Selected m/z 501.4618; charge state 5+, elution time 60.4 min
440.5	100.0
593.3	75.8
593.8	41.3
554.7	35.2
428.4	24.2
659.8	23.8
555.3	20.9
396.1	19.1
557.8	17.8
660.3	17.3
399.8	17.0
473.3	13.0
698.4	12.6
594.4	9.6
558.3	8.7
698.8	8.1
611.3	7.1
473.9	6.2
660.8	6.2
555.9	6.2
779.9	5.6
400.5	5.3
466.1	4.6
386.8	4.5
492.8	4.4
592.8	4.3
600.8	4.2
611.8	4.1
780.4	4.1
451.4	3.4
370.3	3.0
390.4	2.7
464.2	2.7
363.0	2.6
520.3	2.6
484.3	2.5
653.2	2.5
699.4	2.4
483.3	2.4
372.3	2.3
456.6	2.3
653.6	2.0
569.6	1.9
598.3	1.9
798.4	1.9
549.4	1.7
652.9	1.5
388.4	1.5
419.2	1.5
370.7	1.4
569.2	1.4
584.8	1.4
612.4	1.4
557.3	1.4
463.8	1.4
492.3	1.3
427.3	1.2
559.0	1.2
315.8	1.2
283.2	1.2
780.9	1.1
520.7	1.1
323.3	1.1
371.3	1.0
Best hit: NK[+304.2071]DHPAFAPLYFPM[+15.9949]ELHR [secure]
Chemical formula: C110[13C]7H172N28[15N]2O29S; Explained intensity: 57%; Organism: Homo sapiens; Observed mass: 2502.273 Da; Order not shown by the fragments: N1-F7, P13-R18
Identified fragments: {"399.8": "y6++", "428.4": "b9+++", "440.5": "y10+++", "473.3": "y7++", "554.7": "y8++", "557.8": "b7++", "593.3": "b8++", "611.3": "y9++", "659.8": "y10++", "698.4": "b10++"}

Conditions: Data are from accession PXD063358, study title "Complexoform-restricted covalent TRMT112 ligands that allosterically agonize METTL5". The biological material was derived from Homo sapiens. The sample: strain: Ramos; material: cells; extract: streptavidin enrichment of probe-labelled proteins (protein-directed ABPP); method: TMT multiplex, MS3, Orbitrap; multiplexed conditions: DMSO or competitors FWG-1A, FWG-1B, FWG-2A, FWG-2B (50 µM, 3 h) followed by alkyne probes FWG-3A, FWG-3B, FWG-4A, FWG-4B (10 µM, 1 h); fraction: 08. Digestion protease: trypsin. The experiment used CID for fragmentation. Fragment tolerance: 0.5 m/z.